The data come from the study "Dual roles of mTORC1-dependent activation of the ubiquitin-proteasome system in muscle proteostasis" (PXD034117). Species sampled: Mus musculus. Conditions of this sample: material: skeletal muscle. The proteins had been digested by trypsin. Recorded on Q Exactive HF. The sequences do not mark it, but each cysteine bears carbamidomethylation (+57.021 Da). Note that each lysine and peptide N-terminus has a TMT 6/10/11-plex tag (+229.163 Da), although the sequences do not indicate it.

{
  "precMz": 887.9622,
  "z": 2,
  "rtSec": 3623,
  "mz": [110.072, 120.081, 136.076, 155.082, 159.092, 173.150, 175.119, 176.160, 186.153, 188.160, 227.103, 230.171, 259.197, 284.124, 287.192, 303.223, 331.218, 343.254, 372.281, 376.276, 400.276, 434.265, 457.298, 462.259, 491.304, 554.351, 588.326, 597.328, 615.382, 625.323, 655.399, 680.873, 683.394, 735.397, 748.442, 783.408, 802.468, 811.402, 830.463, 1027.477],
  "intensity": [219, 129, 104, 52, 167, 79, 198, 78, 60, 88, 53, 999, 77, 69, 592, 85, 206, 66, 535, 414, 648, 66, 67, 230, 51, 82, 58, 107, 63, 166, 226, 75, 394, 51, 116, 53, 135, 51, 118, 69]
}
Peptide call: TMYWTDSGLDK
Confidence in the match: 99%
Modified residues: only the fixed ones; Matched intensity: 41%; Cleavages seen: 7 of 10; Residues whose order the peaks leave open: T5-D6, S7-L9
Peak assignments: 136.076 = imm. Y | 159.092 = imm. W | 230.171 = tag ion | 303.223 = a1 | 331.218 = b1 | 376.276 = y1 | 434.265 = a2 | 462.259 = b2 | 491.304 = y2 | 597.328 = a3 | 625.323 = b3 | 748.442 = y5 | 783.408 = a4 | 811.402 = b4 | 1027.477 = b6